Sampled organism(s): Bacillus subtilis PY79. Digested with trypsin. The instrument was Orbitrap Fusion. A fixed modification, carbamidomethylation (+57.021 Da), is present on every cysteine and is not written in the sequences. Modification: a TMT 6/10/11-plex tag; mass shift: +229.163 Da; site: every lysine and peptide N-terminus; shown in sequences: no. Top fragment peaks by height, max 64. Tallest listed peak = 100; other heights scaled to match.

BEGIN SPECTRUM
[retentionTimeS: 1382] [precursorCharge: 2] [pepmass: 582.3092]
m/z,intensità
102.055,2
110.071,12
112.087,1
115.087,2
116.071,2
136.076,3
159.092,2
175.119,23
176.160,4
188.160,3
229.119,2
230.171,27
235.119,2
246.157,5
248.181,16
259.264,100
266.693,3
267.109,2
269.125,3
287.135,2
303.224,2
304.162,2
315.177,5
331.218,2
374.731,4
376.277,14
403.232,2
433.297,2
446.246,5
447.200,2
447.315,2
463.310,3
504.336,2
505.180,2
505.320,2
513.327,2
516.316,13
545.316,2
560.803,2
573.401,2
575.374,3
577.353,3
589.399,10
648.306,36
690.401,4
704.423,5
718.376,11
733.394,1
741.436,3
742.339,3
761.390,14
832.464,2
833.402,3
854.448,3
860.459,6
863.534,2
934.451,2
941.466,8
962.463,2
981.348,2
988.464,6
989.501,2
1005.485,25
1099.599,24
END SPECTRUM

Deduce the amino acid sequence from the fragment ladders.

The precursor ion at m/z 582.3092 carries charge 2+, so its neutral mass is 1162.604 Da.

The y series is read from the C-terminus and starts from water plus a proton (19.018):
y1 175.119: +156.101 = R
y2 304.162: +129.043 = E
y3 403.232: +99.070 = V
y4 516.316: +113.084 = L/I
y6 718.376: +202.060 = maybe A + M, or D + S; order not shown
y7 833.402: +115.026 = D
The whole peptide (MH+) lies 330.21 above the last y ion, matching T with the terminal +229.16

The b series goes from the N-terminus, and its starting value is a proton (1.007):
b1 331.218: +330.211 = T with the terminal +229.16
b2 446.246: +115.028 = D
b4 648.306: +202.060 = maybe A + M, or D + S; order not shown
b5 761.390: +113.084 = L/I
b6 860.459: +99.069 = V
b7 989.501: +129.042 = E
Remaining mass between the last b ion and MH+ - H2O: 156.10 = R

These steps get as far as TD{202.060}LVER, leaving the gaps open. Leu and Ile weigh the same, so both are written L.

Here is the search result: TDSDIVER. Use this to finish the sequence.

- SD: calculated 202.059, observed 202.060
Total: 1162.603 Da calculated, 1162.604 Da from the precursor.

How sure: 99%
Fragment annotation: y1 (175.119) | y2 (304.162) | y3 (403.232) | y4 (516.316) | y6 (718.376) | y7 (833.402) | b1 (331.218) | b2 (446.246) | b4 (648.306) | b5 (761.390) | b6 (860.459) | b7 (989.501) | y2-NH3 (287.135) | a1 (303.224) | a5 (733.394) | a6 (832.464) | imm E (102.055) | imm R-NH3 (112.087) | cleaved tag (230.171)